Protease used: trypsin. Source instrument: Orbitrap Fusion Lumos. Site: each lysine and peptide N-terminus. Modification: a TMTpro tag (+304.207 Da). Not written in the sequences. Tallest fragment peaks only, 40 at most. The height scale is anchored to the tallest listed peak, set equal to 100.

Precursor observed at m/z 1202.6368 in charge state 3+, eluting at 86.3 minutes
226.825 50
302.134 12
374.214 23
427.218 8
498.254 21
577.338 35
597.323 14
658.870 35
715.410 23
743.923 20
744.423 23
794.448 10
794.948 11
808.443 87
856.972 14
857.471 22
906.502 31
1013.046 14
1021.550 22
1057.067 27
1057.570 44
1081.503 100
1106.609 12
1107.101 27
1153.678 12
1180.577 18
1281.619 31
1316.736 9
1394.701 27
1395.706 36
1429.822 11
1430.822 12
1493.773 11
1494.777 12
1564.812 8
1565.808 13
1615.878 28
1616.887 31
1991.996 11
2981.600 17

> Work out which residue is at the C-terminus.
Arginine (R).

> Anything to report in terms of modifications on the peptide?
Modifications to report: none.

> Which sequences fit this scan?
KTAEDYLGEPVTEAVITVPAYFNDAQR, firm, 99%

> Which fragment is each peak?
int(TAE) = 302.134, y3 = 374.214, int(EPVT) = 427.218, int(PVTEA) = 498.254, b5++ = 577.338, int(PVTEAV) = 597.323, b6++ = 658.870, b7++ = 715.410, b8++ = 743.923, b8++ isotope = 744.423, b9++ = 808.443, b10++ = 856.972, b10++ isotope = 857.471, b11++ = 906.502, b13++ = 1021.550, b14++ = 1057.067, b14++ isotope = 1057.570, y9 = 1081.503, b15++ = 1106.609, b15++ isotope = 1107.101, b5 = 1153.678, y10 = 1180.577, y11 = 1281.619, b6 = 1316.736, y12 = 1394.701, y12 isotope = 1395.706, b7 = 1429.822, b7 isotope = 1430.822, y13 = 1493.773, y13 isotope = 1494.777, y14 = 1564.812, y14 isotope = 1565.808, b9 = 1615.878, b9 isotope = 1616.887

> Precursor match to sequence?
Calculation gives m/z 1202.6376, hence an error of -0.7 ppm.